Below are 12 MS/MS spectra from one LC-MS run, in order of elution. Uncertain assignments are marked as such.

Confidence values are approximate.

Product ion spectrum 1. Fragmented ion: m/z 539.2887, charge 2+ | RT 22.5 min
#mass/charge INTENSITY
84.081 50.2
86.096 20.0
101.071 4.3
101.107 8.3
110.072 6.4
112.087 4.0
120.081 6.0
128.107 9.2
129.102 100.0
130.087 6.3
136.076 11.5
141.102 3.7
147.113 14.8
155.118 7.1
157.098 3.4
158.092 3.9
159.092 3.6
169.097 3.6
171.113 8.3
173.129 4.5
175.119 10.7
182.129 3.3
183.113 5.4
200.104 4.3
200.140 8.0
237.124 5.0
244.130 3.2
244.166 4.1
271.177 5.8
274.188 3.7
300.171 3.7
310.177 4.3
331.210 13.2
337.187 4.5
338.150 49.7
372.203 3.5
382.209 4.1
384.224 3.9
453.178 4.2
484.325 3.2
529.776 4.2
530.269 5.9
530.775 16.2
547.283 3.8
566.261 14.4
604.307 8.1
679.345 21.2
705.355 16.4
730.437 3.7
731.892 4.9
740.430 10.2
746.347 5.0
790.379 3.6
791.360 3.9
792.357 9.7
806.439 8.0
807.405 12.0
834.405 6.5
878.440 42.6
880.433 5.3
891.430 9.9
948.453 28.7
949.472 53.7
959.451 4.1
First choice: KAAQLIDM(diox)R, probability 0.90
Modifications: dioxidation on M8 | Intensity explained: 50% | Residues the ladder does not order: none
Fragment annotation:
949.47  y_8
84.08  K-NH3 immonium
338.15  y_2
878.44  y_7
679.35  y_5
86.10  L/I immonium
530.78  precursor-NH3²⁺
566.26  y_4
807.41  y_6
175.12  y_1
740.43  b_7
101.11  a_1
200.14  b_2
271.18  b_3
183.11  b_2-NH3
200.10  int AQ
101.07  Q immonium
453.18  y_3
382.21  b_4-NH3
112.09  R-NH3 immonium
384.22  int AAQL
158.09  y_1-NH3
790.38  y_6-NH3
182.13  b_2-H2O

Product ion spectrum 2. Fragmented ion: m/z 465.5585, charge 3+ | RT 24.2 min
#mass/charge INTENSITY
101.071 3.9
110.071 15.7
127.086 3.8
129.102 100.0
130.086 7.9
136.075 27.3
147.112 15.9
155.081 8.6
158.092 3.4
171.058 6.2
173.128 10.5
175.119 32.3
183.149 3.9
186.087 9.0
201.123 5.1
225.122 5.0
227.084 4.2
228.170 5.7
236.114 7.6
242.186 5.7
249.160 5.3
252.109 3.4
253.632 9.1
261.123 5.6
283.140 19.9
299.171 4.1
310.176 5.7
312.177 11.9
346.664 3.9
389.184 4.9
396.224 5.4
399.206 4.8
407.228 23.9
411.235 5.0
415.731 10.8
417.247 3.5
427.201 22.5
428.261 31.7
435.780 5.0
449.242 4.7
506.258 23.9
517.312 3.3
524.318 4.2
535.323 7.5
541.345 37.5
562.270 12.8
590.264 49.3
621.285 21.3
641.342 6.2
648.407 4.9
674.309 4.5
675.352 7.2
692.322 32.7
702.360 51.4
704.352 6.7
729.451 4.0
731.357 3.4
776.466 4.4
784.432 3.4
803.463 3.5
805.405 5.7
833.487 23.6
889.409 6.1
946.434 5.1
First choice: M(ox)PS(-h2o)LYIADGHHR, probability 0.70
Fragment annotation:
590.26  b_5
692.32  y_6
175.12  y_1
136.08  Y immonium
506.26  y_4
427.20  b_4
621.29  y_5
110.07  H immonium
562.27  a_5
312.18  y_2
253.63  y_4²⁺
889.41  b_8
805.41  y_7
946.43  b_9
225.12  y_3²⁺
399.21  a_4
674.31  y_6-H2O
227.08  b_2-H2O
346.66  y_6²⁺
158.09  y_1-NH3

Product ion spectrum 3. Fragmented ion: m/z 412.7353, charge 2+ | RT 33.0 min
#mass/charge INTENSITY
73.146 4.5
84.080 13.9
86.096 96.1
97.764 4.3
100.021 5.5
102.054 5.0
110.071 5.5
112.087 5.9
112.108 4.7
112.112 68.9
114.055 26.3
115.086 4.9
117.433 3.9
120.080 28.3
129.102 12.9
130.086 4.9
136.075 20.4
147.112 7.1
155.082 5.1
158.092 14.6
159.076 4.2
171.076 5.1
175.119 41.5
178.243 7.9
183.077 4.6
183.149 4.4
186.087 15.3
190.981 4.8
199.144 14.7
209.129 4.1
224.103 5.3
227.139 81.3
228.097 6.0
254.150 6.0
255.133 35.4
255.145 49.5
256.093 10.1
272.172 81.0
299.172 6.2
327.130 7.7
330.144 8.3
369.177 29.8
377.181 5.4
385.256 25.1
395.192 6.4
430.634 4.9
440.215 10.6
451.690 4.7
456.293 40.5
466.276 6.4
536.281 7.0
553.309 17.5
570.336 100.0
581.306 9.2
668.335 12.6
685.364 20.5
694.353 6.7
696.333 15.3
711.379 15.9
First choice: (+26)-LDNAIPR, probability 0.90
Modifications: an acetaldehyde adduct on the N-terminus | Intensity explained: 68% | Residues the ladder does not order: none
Fragment annotation:
570.34  y_5
86.10  L/I immonium
227.14  a_2
272.17  y_2
112.11  a_1
255.15  y_2-NH3
175.12  y_1
456.29  y_4
255.13  b_2
369.18  b_3
385.26  y_3
685.36  y_6
186.09  int NA
158.09  y_1-NH3
668.34  y_6-NH3
440.22  b_4
299.17  int NAI
112.09  R-NH3 immonium

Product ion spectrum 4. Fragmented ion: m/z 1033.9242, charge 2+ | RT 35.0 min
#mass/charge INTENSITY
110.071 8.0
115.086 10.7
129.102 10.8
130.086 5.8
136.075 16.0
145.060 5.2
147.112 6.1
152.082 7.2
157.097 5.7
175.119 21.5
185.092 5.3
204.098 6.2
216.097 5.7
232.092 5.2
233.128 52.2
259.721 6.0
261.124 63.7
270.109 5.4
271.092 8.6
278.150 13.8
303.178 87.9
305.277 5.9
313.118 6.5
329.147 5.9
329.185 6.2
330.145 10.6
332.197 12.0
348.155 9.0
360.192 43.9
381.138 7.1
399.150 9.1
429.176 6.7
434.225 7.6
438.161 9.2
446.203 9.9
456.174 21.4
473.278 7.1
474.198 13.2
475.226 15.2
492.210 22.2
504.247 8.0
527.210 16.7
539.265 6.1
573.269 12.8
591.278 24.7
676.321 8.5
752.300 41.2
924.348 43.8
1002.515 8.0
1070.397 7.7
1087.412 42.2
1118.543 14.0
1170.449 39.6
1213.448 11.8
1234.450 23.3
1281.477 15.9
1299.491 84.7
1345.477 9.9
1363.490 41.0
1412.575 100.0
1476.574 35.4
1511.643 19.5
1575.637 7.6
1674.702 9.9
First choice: SGSPYVIEM(ox)YGDM(diox)NGDGAR, probability 0.90
Modifications: oxidation on M9 and dioxidation on M13 | Intensity explained: 76% | Residues the ladder does not order: S1-G2, G11-D12, M13-N14, G15-D16, G17-A18
Fragment annotation:
1412.58  y_13-CH4SO
303.18  y_3
1299.49  y_12-CH4SO
261.12  int PY
233.13  int PY-CO
360.19  int PYV
924.35  y_9
1087.41  y_10
752.30  y_7
1363.49  y_12
1170.45  y_11-CH4SO
1476.57  y_13
591.28  b_6
1234.45  y_11
492.21  b_5
175.12  y_1
1511.64  y_14-CH4SO
136.08  Y immonium
475.23  y_5
474.20  b_5-H2O
573.27  b_6-H2O
330.15  int SPY-H2O
1345.48  y_12-H2O
1674.70  y_15-CH4SO
348.16  int SPY
1575.64  y_14
473.28  int PYVI
204.10  a_3
329.15  b_4
157.10  int SP-CO
185.09  int SP
232.09  b_3
145.06  b_2

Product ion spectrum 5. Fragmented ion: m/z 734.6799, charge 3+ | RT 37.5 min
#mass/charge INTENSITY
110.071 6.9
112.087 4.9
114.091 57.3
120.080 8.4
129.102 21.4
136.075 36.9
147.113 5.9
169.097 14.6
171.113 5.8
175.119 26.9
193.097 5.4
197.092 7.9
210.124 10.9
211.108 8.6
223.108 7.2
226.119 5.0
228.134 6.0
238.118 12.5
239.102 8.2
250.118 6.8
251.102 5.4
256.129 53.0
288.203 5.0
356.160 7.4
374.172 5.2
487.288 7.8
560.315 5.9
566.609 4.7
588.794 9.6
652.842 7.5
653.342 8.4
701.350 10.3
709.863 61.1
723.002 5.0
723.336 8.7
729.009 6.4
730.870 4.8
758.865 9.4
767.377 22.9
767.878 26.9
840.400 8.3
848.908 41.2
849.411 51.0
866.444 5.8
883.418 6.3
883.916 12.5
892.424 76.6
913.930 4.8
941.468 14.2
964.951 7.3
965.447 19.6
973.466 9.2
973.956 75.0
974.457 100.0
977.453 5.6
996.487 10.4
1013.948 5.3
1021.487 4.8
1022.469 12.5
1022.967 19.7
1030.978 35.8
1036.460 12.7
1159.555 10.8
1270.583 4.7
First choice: no peptide assigned

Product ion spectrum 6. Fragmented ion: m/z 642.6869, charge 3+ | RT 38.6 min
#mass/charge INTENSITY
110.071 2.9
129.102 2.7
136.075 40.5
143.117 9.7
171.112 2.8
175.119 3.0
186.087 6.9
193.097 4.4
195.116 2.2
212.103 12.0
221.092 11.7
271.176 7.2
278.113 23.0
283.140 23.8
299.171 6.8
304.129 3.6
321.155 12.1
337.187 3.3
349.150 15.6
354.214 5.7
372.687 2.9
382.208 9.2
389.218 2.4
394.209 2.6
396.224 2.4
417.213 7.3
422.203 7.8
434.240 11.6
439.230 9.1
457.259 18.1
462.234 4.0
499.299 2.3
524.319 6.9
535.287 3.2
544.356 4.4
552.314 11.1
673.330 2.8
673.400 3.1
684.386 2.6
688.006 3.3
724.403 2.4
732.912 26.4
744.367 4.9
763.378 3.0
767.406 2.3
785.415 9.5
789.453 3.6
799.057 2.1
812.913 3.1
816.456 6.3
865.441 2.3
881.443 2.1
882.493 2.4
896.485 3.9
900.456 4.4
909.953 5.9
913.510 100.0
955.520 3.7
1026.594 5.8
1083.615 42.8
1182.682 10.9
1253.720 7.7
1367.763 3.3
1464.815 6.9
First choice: YGGALPNAVGIPE(me)EQLRK, probability 0.85
Modifications: methylation on E13 | Intensity explained: 83% | From protein: Fructose-1,6-bisphosphate aldolase, class II (fba, A0A2A6ECV4) | Residues the ladder does not order: Y1-G2, Q15-K18
Fragment annotation:
913.51  y_7
1083.62  y_9
136.08  Y immonium
732.91  y_13²⁺
283.14  int PNA
278.11  b_3
457.26  y_7²⁺
349.15  b_4
321.16  a_4
212.10  int PN
221.09  b_2
434.24  a_5
552.31  int PNAVGI
1182.68  y_10
143.12  int AV-CO
382.21  int PNAV
439.23  int PNAVG
1253.72  y_11
186.09  int NA
1464.82  y_13
299.17  int GGAL
816.46  y_6
1026.59  y_8
744.37  b_8
900.46  b_10
193.10  a_2
544.36  y_4
462.23  b_5
896.49  y_7-NH3
789.45  y_14²⁺
1367.76  y_12
673.40  y_5
673.33  b_7
171.11  int AV
129.10  y_1-H2O
684.39  y_12²⁺
396.22  int ALPN
724.40  y_13-NH3²⁺
767.41  int PE(me)EQLR

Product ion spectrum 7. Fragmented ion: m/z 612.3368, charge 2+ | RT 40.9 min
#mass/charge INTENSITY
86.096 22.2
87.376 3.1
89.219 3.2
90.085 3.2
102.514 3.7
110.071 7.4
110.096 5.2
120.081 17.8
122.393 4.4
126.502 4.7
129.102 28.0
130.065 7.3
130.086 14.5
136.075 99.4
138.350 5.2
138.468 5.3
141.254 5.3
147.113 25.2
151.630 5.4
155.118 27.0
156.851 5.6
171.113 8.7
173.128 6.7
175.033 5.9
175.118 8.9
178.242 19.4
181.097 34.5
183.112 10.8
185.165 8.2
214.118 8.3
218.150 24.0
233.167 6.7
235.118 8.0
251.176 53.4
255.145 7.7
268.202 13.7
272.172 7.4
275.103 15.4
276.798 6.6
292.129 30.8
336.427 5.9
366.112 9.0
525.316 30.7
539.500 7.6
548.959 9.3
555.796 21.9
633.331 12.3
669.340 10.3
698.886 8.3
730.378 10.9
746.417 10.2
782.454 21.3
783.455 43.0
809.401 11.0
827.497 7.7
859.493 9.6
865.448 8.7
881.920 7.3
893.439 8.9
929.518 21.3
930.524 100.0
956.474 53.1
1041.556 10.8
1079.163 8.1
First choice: (+26)-IKFEADYLAK, probability 0.70
Fragment annotation:
136.08  Y immonium
251.18  b_2-NH3
956.47  y_8
129.10  y_1-H2O
147.11  y_1
218.15  y_2
86.10  L/I immonium
120.08  F immonium
130.09  y_1-NH3
268.20  b_2
809.40  y_7
730.38  b_6
893.44  b_7
865.45  a_7

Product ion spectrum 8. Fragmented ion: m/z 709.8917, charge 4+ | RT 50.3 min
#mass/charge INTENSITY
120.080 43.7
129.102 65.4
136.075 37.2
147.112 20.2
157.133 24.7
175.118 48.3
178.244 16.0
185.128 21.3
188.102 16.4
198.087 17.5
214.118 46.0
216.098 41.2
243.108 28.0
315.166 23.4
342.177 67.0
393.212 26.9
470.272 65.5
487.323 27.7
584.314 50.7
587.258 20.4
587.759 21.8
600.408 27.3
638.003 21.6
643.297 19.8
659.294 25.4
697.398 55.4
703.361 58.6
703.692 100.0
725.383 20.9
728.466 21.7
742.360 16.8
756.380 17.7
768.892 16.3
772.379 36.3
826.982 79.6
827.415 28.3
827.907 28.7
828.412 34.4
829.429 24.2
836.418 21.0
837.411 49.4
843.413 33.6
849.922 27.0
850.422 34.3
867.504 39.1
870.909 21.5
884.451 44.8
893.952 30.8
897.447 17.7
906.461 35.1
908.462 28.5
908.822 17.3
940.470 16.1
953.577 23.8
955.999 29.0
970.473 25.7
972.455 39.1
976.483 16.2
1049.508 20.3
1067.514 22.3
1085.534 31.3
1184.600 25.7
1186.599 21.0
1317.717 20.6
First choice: IAGVE(me)HEFSTVPGVKEDVTNIILNLK, probability 0.20; IAGVEHE(me)FSTVPGVKEDVTNIILNLK, probability 0.20
Fragment annotation under the best match:
826.98  y_15²⁺
129.10  y_1-H2O
120.08  F immonium
867.50  y_16-H2O²⁺
1085.53  b_10
487.32  y_4
600.41  y_5
1184.60  b_11
157.13  a_2
1067.51  b_10-H2O
185.13  b_2
1317.72  y_24-H2O²⁺
147.11  y_1
897.45  b_8

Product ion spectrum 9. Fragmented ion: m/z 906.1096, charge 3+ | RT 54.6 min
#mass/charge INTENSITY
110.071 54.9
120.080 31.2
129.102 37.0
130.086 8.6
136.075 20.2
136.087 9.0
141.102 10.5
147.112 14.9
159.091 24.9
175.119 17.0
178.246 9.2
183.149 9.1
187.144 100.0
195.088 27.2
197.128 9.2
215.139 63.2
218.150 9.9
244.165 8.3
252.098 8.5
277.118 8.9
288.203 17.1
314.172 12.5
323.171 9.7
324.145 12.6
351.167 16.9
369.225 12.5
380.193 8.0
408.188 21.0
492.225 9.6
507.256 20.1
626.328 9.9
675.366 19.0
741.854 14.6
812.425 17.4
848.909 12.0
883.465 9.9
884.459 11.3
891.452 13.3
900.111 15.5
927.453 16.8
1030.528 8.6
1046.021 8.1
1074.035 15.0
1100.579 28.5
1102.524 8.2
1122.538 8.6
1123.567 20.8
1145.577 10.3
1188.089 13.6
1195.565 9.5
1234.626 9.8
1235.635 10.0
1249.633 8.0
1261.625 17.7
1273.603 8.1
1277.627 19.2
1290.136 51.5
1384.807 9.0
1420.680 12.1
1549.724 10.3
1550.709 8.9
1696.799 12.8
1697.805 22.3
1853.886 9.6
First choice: no confident match

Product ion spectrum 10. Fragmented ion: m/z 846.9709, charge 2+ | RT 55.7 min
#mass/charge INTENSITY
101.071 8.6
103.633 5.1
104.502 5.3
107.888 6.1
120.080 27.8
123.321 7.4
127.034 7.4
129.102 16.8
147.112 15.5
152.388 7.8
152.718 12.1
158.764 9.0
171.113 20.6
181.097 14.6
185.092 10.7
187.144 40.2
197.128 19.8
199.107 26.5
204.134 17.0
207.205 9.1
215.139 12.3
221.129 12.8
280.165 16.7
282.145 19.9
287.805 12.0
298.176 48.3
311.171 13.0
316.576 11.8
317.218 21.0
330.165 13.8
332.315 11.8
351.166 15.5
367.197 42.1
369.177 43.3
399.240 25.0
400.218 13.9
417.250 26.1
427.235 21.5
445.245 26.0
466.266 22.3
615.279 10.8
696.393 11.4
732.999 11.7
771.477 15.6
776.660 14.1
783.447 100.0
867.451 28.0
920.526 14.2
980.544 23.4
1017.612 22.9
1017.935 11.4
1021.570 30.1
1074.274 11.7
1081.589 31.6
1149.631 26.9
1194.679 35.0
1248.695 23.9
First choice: (+26)-LGTFVQTVNNYIGLK, probability 0.85
Modifications: an acetaldehyde adduct on the N-terminus | Intensity explained: 30% | Residues the ladder does not order: L1-G2, V8-I12, G13-L14
Fragment annotation:
298.18  b_3
1021.57  y_9
120.08  F immonium
1149.63  y_10
417.25  a_4
445.25  b_4
1248.70  y_11
427.24  b_4-H2O
317.22  y_3
197.13  b_2
129.10  y_1-H2O
280.17  b_3-H2O
147.11  y_1
920.53  y_8
101.07  Q immonium

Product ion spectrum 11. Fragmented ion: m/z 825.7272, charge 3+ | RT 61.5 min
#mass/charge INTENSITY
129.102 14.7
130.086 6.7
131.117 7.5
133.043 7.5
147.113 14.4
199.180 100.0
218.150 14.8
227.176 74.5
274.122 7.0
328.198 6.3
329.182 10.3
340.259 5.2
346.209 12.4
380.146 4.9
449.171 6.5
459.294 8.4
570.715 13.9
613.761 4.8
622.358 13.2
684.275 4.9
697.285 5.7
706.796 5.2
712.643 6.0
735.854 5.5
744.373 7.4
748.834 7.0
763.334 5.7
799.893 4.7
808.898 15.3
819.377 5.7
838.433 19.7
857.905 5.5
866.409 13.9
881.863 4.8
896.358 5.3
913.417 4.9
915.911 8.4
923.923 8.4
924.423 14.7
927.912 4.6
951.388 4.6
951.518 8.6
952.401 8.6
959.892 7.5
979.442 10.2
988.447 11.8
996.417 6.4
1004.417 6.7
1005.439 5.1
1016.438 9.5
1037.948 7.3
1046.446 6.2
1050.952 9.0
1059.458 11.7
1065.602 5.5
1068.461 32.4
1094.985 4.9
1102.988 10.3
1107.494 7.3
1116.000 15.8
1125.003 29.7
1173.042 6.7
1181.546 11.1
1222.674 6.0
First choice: ILLC(cam)EDDENLGTLLSEYLQAK and a potassium ion in place of a proton (+37.956 Da), position not fixed by the fragments, probability 0.90
Fragment annotation:
199.18  a_2
227.18  b_2
1068.46  y_18²⁺
1125.00  y_19²⁺
838.43  y_7
1116.00  y_19-H2O²⁺
808.90  y_14²⁺
218.15  y_2
924.42  y_16²⁺ iso1
129.10  y_1-H2O
147.11  y_1
866.41  y_15²⁺
622.36  y_5
346.21  y_3
988.45  y_17²⁺
1059.46  y_18-H2O²⁺
1181.55  y_20²⁺
329.18  y_3-NH3
979.44  y_17-H2O²⁺
951.52  y_8
459.29  y_4
923.92  y_16²⁺
133.04  C(cam) immonium
274.12  int LC(cam)
130.09  y_1-NH3
1173.04  y_20-NH3²⁺
328.20  y_3-H2O
1222.67  y_11
712.64  y_18³⁺
857.91  y_15-NH3²⁺
340.26  b_3
380.15  int SEY
799.89  y_14-H2O²⁺

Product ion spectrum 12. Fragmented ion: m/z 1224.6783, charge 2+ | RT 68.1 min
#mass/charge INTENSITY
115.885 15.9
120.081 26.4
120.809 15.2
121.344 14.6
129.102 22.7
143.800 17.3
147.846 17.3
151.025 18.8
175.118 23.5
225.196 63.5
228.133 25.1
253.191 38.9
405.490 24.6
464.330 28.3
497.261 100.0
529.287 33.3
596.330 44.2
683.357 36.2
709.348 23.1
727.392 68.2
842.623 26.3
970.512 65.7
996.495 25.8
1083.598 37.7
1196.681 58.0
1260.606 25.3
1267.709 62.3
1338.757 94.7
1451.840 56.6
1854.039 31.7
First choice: (+26)-ILEDVSADKIAALISGVPTPWAR, probability 0.90
Modifications: an acetaldehyde adduct on the N-terminus | Intensity explained: 69% | From protein: Uncharacterized protein (CUB97_09340, A0A2M8MB08) | Residues the ladder does not order: I1-L2, E3-D4, A7-K9, S15-V17, P18-T19, P20-A22
Fragment annotation:
497.26  b_4
1338.76  y_13
727.39  y_6
970.51  y_9
225.20  a_2
1267.71  y_12
1196.68  y_11
1451.84  y_14
596.33  b_5
253.19  b_2
1083.60  y_10
683.36  b_6
529.29  y_4
175.12  y_1

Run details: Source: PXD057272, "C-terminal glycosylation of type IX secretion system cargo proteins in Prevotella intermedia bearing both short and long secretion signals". The sample was obtained from Prevotella intermedia ATCC 25611 = DSM 20706. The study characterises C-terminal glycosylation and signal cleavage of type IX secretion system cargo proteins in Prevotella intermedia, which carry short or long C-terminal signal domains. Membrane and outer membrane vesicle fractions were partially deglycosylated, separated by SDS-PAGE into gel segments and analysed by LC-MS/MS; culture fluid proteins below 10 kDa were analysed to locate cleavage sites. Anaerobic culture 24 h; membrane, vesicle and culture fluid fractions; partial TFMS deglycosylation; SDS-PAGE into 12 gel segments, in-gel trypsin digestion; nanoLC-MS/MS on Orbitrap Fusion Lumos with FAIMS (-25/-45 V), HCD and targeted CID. Sample details: strain: ATCC 25611; medium: brain-heart infusion and tryptic soy broth with hemin, vitamin K and cysteine; time: 24 h growth. Digest: trypsin. Run on Orbitrap Fusion Lumos.